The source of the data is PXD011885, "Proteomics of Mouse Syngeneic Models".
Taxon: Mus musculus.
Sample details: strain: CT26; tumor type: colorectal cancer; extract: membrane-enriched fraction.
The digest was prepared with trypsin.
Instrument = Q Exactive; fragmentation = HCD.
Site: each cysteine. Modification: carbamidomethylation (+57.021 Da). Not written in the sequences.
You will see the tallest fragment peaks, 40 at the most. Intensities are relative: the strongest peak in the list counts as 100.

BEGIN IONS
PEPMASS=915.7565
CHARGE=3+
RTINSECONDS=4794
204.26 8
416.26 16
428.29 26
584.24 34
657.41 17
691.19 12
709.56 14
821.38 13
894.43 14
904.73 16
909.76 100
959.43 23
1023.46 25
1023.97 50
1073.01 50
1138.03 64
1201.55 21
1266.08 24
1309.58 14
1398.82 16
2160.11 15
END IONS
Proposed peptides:
* QSQQEVEEEEREEEEEAQIIQR (0.90)
Elemental formula: C110H177N33O49; Calculated monoisotopic mass: 2744.2373 Da; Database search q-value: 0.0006; Protein match: Something about silencing protein 10 (Utp3, Q9JI13); Location: 145-166; Protein's organism: Mus musculus; Order not shown by the fragments: Q1-Q3, Q4-E5, E9-A17, Q18-I19, I20-R22
Peak assignments: precursor-18(3+) = 909.76 | y17(2+) = 1073.01 | y16(2+)+i = 1023.97 | b5-17 = 584.24 | y16(2+) = 1023.46 | y19(2+) = 1201.55 | y5 = 657.41 | y3 = 416.26 | y14(2+) = 894.43